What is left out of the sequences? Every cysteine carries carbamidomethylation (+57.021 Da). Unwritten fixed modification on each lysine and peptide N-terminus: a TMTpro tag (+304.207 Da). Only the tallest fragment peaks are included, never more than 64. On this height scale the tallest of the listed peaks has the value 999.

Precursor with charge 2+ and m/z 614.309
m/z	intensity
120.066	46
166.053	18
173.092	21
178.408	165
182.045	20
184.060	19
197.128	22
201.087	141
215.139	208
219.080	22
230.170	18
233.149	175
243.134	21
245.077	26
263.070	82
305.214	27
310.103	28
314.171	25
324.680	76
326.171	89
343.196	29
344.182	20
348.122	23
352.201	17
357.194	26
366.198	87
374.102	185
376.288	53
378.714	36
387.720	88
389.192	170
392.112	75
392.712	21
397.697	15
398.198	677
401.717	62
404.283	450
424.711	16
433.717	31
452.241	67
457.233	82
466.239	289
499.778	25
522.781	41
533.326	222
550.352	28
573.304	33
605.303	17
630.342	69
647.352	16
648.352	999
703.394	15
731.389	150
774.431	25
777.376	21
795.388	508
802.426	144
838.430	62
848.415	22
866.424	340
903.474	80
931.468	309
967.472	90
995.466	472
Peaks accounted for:
| m/z | ion |
|---|---|
| 120.066 | y1 |
| 233.149 | y2 |
| 404.283 | b1 |
| 533.326 | b2 |
| 648.352 | b3 |
| 795.388 | b4 |
| 866.424 | b5 |
| 995.466 | b6 |
| 215.139 | y2-H2O |
| 344.182 | y3-H2O |
| 630.342 | b3-H2O |
| 731.389 | b4-CH4SO |
| 777.376 | b4-H2O |
| 802.426 | b5-CH4SO |
| 848.415 | b5-H2O |
| 931.468 | b6-CH4SO |
| 376.288 | a1 |
| 838.430 | a5 |
| 967.472 | a6 |
| 605.303 | prec-H2O²⁺ |
| 173.092 | AE-CO internal |
| 201.087 | AE internal |
| 219.080 | M(ox)A internal |
| 243.134 | EL internal |
| 245.077 | ED internal |
| 263.070 | DM(ox) internal |
| 314.171 | AEL internal |
| 348.122 | M(ox)AE internal |
| 374.102 | EDM(ox)-H2O internal |
| 392.112 | EDM(ox) internal |
| 305.214 | tag ion |
Interpretation: VEDM(ox)AELT - near certain
Modified residues: oxidation on M4
Molecular formula: C45[13C]7H87N9[15N]2O20S
Bonds covered: 7 of 7
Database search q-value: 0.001
Neutral mass: 1226.603 Da
Stretches of unproven order: none

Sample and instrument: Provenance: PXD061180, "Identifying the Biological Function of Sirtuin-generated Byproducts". The sample was taken from Homo sapiens. Experimental condition: strain: HCT116; material: cell lysate; extract: soluble fraction after 48-58 °C heat gradient; multiplexed treatments: water control, O-acetyl-ADP-ribose, ADP-ribose, nicotinamide, NAD, AMP (1 mM each). The proteins had been digested by trypsin. Instrument: Orbitrap Fusion Lumos (fragmentation by HCD).